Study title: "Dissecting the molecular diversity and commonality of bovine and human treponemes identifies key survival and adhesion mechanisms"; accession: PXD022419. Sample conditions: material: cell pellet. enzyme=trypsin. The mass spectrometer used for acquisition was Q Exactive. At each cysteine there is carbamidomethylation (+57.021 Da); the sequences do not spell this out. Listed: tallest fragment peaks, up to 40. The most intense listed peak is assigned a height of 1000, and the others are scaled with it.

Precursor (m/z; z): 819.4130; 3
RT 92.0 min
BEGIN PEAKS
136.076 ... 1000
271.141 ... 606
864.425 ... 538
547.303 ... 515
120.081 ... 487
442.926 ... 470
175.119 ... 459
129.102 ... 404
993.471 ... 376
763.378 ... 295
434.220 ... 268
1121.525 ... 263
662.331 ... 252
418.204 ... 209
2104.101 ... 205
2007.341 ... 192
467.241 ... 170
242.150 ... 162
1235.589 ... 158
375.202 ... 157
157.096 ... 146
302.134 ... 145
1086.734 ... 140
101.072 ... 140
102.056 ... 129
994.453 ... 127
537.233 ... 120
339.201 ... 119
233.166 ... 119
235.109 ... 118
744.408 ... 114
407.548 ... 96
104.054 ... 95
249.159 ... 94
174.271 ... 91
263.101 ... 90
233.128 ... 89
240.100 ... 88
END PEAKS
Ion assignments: y1 +R at 175.12, y3 +MQ at 434.22, y4 +I at 547.30, y5 +D at 662.33, y6 +T at 763.38, y7 +T at 864.43, y8 +E at 993.47, y9 +Q at 1121.53, b2 +GV at 157.10, b3 +N at 271.14, b4 +F at 418.20, a2 at 129.10, int. AY at 235.11, int. IQ at 242.15, int. TEA at 302.13, int. NFI at 375.20, Q immonium at 101.07, E immonium at 102.06, M immonium at 104.05, F immonium at 120.08, Y immonium at 136.08
ID: GVNFIQVTEAYLQETTDIMQR
Conf.: 0.99
PTMs: none | Calculated monoisotopic mass: 2455.2053 Da | Bonds covered: 11 of 20 | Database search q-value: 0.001 | From protein: Flagellin (flaB, A0A0B7GSK7) | Protein positions: 69-89 | Peptide ends: one end was not made by the enzyme | Residues the ladder does not order: G1-V2, I5-L12, M19-Q20